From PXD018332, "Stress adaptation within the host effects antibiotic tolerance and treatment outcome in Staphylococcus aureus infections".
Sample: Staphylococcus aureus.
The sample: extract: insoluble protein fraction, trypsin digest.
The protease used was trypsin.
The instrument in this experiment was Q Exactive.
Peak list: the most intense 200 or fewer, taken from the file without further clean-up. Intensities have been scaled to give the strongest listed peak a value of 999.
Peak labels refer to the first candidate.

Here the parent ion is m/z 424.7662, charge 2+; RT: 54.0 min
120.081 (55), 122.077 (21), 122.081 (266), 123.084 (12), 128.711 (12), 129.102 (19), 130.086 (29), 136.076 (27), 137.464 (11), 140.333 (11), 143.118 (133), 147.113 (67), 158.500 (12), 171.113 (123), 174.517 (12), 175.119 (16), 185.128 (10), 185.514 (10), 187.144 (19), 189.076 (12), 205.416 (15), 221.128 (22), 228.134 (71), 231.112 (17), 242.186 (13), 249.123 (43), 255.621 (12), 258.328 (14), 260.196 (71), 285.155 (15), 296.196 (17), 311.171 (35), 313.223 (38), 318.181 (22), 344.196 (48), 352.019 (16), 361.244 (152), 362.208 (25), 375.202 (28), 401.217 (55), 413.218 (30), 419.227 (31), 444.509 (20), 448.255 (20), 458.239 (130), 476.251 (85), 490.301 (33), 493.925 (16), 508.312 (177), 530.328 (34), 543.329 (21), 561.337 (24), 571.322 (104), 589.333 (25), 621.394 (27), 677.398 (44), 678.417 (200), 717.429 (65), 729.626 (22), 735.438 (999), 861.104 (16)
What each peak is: 147.113 y1 +K, 260.196 y2 +I, 361.244 y3 +T, 508.312 y4 +F, 621.394 y5 +I, 678.417 y6 +G, 735.438 y7 +G, 171.113 b2 +LG, 228.134 b3 +G, 589.333 b6 +IFT, 129.102 y1-H2O, 130.086 y1-NH3, 242.186 y2-H2O, 490.301 y4-H2O, 717.429 y7-H2O, 571.322 b6-H2O, 143.118 a2, 561.337 a6, 221.128 int. FT-CO, 231.112 int. FT-H2O, 249.123 int. FT, 318.181 int. GIF, 344.196 int. IFT-H2O, 362.208 int. IFT, 375.202 int. GGIF, 419.227 int. GIFT, 120.081 F immonium
Candidate: LGGIFTIK
Assignment confidence: very high
Mods: none; Chemical formula: C41H69N9O10; Calculated mass: 847.5167 Da; Precursor error: +1.3 ppm; Matched intensity: 70%; Stretches of unproven order: none